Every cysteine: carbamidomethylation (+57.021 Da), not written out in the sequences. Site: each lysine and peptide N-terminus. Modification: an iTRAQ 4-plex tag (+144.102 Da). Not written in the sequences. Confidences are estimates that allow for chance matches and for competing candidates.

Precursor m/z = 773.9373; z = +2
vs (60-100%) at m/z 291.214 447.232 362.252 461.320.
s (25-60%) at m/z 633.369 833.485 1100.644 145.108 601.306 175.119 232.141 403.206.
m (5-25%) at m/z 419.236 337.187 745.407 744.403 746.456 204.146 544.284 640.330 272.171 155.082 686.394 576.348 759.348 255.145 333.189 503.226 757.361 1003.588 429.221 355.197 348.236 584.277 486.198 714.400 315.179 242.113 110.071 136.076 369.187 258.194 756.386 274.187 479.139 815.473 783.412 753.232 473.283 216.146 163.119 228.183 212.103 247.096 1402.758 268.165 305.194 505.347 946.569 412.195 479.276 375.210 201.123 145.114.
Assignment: STNPGISIGDVAK - 99%
Chemical formula: C61[13C]6H115N17[15N]2O22 | Calculated mass: 1545.8606 Da | Matched intensity: 67% | Bond coverage: 12 of 12 | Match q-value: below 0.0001 | Protein: High mobility group protein B3 (Hmgb3, O54879) | Taxon: Mus musculus | Neutral mass: 1545.860 Da
Peak identities:
291.214  y1
362.252  y2
461.320  y3
576.348  y4
633.369  y5
746.456  y6
833.485  y7
946.569  y8
1003.588  y9
1100.644  y10
232.141  b1
333.189  b2
447.232  b3
544.284  b4
601.306  b5
274.187  y1-NH3
815.473  y7-H2O
315.179  b2-H2O
429.221  b3-H2O
584.277  b5-NH3
783.412  b7-H2O
204.146  a1
305.194  a2
419.236  a3
155.082  PG internal
201.123  IS internal
212.103  NP internal
268.165  PGI internal
355.197  PGIS internal
145.108  whole tag

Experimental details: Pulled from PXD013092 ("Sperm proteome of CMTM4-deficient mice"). This one is from Mus musculus. Experimental condition: material: sperm; itraq mix: Cmtm4 knockout and wild type. Proteins were cut into peptides with trypsin. Spectra were acquired on Q Exactive.